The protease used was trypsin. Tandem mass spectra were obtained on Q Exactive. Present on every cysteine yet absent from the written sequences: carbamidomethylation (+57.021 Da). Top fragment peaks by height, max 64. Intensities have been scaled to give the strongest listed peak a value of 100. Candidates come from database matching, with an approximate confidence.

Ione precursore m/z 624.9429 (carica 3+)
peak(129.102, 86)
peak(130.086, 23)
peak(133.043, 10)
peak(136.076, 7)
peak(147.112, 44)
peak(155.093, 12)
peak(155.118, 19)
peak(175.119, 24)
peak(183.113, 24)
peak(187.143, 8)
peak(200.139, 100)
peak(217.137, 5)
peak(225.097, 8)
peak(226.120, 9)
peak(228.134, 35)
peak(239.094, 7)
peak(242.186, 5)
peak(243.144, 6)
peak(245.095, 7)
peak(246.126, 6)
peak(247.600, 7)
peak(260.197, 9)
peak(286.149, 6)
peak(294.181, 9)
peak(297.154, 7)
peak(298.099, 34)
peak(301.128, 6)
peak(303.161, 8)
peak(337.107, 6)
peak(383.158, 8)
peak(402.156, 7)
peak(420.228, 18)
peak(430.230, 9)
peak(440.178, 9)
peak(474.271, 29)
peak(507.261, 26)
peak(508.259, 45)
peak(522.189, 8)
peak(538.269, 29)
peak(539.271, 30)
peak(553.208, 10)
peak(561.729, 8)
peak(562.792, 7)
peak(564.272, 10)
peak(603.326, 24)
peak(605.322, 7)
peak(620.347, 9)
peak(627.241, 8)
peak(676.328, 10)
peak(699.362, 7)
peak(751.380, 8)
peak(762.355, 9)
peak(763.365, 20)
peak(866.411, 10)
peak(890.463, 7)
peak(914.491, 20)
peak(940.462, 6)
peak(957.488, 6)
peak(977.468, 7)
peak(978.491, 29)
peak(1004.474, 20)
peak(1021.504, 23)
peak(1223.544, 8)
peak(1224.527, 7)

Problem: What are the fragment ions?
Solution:
- y1, 147.112
- y2, 260.197
- y3, 420.228
- y4, 507.261
- y5, 620.347
- y6, 751.380
- y7, 866.411
- y10, 1223.544
- y11²⁺, 676.328
- b2, 298.099
- b4, 522.189
- b6²⁺, 383.158
- b7²⁺, 440.178
- b9²⁺, 561.729
- b10²⁺, 627.241
- y1-H2O, 129.102
- y1-NH3, 130.086
- y2-H2O, 242.186
- y5-NH3, 603.326
- b9-NH3²⁺, 553.208
- Imm-C(cam), 133.043

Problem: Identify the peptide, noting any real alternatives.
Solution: HCSHKDNQDMLSCLK
Estimated confidence: near certain

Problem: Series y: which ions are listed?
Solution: y1, y2, y3, y4, y5, y6, y7, y10 and y11.

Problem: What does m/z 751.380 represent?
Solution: The ion y6 accounts for m/z 751.380: the last 6 residues (MLSCLK), charge 1+.

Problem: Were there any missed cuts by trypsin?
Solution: 1, namely after K5.